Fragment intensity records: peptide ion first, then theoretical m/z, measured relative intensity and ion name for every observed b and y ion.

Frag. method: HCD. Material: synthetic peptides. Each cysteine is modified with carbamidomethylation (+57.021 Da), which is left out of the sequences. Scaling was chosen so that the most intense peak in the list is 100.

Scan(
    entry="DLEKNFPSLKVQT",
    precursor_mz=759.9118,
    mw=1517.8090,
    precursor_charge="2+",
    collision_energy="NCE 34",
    m_z=[120.066, 229.118, 248.124, 347.193, 358.161, 475.287, 486.256, 581.335, 586.819, 588.372, 600.299, 636.353, 645.856, 675.404, 700.383, 747.367, 772.456, 844.420, 919.525, 931.452, 1033.568, 1044.536, 1161.663, 1172.631, 1271.699, 1290.705],
    I=[14, 100, 47, 15, 36, 43, 15, 12, 5, 11, 55, 29, 7, 8, 14, 55, 72, 4, 18, 8, 13, 28, 6, 10, 8, 4],
    ion=["y1", "b2", "y2", "y3", "b3", "y4", "b4", "y10^2+", "b10^2+", "y5", "b5", "b11^2+", "y11^2+", "y6", "b12^2+", "b6", "y7", "b7", "y8", "b8", "y9", "b9", "y10", "b10", "b11", "y11"]
)

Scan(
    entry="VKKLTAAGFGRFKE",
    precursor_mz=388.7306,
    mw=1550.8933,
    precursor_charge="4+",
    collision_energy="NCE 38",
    m_z=[148.060, 228.171, 356.266, 377.233, 385.250, 392.211, 420.722, 423.224, 456.240, 469.350, 491.759, 542.283, 579.325, 636.346, 662.872, 783.415, 840.436, 911.473, 982.510, 1083.558, 1196.642],
    I=[47, 9, 3, 1, 2, 23, 33, 7, 18, 3, 5, 2, 6, 100, 2, 30, 81, 40, 17, 12, 4],
    ion=["y1", "b2", "b3", "b11^3+", "b8^2+", "y6^2+", "y7^2+", "y3", "y8^2+", "b4", "y9^2+", "y10^2+", "y4", "y5", "y12^2+", "y6", "y7", "y8", "y9", "y10", "y11"]
)

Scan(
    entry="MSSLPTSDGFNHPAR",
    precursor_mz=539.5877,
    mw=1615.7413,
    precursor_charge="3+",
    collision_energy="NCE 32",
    m_z=[175.119, 219.080, 246.156, 306.112, 343.209, 399.704, 419.196, 457.217, 480.268, 500.733, 551.257, 594.311, 599.784, 656.326, 699.842, 741.379, 743.358, 798.401, 913.427, 1000.460, 1101.507, 1198.560],
    I=[6, 12, 1, 11, 28, 6, 1, 3, 8, 14, 18, 7, 100, 5, 2, 3, 4, 17, 8, 23, 13, 12],
    ion=["y1", "b2", "y2", "b3", "y3", "y7^2+", "b4", "y8^2+", "y4", "y9^2+", "y10^2+", "y5", "y11^2+", "y12^2+", "y13^2+", "y6", "y14^2+", "y7", "y8", "y9", "y10", "y11"]
)

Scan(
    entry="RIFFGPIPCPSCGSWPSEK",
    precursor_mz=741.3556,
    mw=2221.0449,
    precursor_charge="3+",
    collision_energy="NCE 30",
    m_z=[147.113, 311.179, 359.705, 363.187, 417.261, 460.240, 564.329, 567.748, 621.351, 646.320, 647.763, 696.290, 718.404, 733.352, 790.373, 831.488, 950.404, 1037.436, 1088.571, 1134.488, 1294.519, 1391.572],
    I=[3, 4, 4, 3, 3, 36, 7, 17, 76, 8, 4, 35, 7, 4, 9, 100, 8, 6, 8, 70, 3, 21],
    ion=["y1", "b5^2+", "b6^2+", "y3", "b3", "y4", "b4", "y10^2+", "b5", "y5", "y11^2+", "y12^2+", "b6", "y6", "y7", "b7", "y8", "y9", "b9", "y10", "y11", "y12"]
)

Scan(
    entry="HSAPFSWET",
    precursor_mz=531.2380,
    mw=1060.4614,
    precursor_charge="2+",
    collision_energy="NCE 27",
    m_z=[120.066, 225.098, 249.108, 296.135, 314.148, 393.188, 407.188, 435.187, 471.709, 540.257, 627.289, 766.341, 813.368, 924.410, 942.410],
    I=[40, 14, 16, 20, 5, 12, 13, 5, 4, 46, 87, 1, 100, 6, 35],
    ion=["y1", "b2", "y2", "b3", "b6^2+", "b4", "b7^2+", "y3", "b8^2+", "b5", "b6", "y6", "b7", "y8", "b8"]
)

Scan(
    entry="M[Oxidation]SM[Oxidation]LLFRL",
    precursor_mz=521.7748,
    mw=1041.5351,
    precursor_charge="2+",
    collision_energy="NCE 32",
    m_z=[132.102, 235.075, 288.203, 382.110, 435.271, 495.194, 548.355, 661.440, 808.475, 895.507],
    I=[22, 24, 28, 20, 78, 9, 100, 82, 29, 29],
    ion=["y1", "b2", "y2", "b3", "y3", "b4", "y4", "y5", "y6", "y7"]
)

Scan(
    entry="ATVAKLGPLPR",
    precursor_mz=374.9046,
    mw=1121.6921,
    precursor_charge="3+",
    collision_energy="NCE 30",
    m_z=[173.092, 175.119, 241.658, 272.172, 385.256, 390.758, 426.271, 475.811, 482.309, 526.335, 539.330, 652.414, 780.509, 851.535],
    I=[17, 5, 3, 18, 4, 25, 27, 10, 26, 5, 100, 90, 15, 15],
    ion=["b2", "y1", "y4^2+", "y2", "y3", "y7^2+", "b9^2+", "y9^2+", "y4", "y10^2+", "y5", "y6", "y7", "b9"]
)

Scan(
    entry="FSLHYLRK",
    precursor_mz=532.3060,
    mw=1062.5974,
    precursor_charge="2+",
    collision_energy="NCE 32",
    m_z=[147.113, 235.108, 303.214, 358.714, 415.256, 416.298, 458.772, 485.251, 579.361, 648.314, 716.420, 761.398, 829.504, 916.536],
    I=[3, 24, 10, 97, 49, 25, 57, 13, 100, 7, 92, 3, 26, 14],
    ion=["y1", "b2", "y2", "y5^2+", "y6^2+", "y3", "y7^2+", "b4", "y4", "b5", "y5", "b6", "y6", "y7"]
)

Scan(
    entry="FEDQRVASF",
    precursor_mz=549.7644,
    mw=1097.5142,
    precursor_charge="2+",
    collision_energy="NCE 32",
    m_z=[166.086, 253.118, 277.118, 324.155, 338.656, 388.190, 392.145, 423.709, 579.325, 676.305, 707.383, 775.373, 822.410, 846.410, 933.442, 951.453],
    I=[44, 37, 26, 2, 6, 5, 4, 2, 11, 19, 60, 12, 100, 29, 25, 39],
    ion=["y1", "y2", "b2", "y3", "b5^2+", "b6^2+", "b3", "b7^2+", "y5", "b5", "y6", "b6", "y7", "b7", "b8", "y8"]
)

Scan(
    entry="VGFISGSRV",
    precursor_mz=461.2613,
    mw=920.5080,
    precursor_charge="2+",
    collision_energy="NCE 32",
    m_z=[118.086, 157.097, 304.166, 309.682, 361.219, 418.241, 505.273, 618.357, 765.425, 804.436, 822.447],
    I=[1, 7, 18, 1, 1, 17, 100, 45, 14, 1, 43],
    ion=["y1", "b2", "b3", "y6^2+", "y3", "y4", "y5", "y6", "y7", "b8", "y8"]
)

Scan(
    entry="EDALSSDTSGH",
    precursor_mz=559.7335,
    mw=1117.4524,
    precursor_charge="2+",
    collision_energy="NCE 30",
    m_z=[156.077, 213.098, 245.077, 300.130, 316.114, 401.178, 402.180, 429.198, 516.205, 603.237, 690.269, 803.353, 874.390, 989.417],
    I=[13, 11, 23, 10, 37, 9, 3, 3, 12, 34, 100, 18, 14, 3],
    ion=["y1", "y2", "b2", "y3", "b3", "y4", "y8^2+", "b4", "y5", "y6", "y7", "y8", "y9", "y10"]
)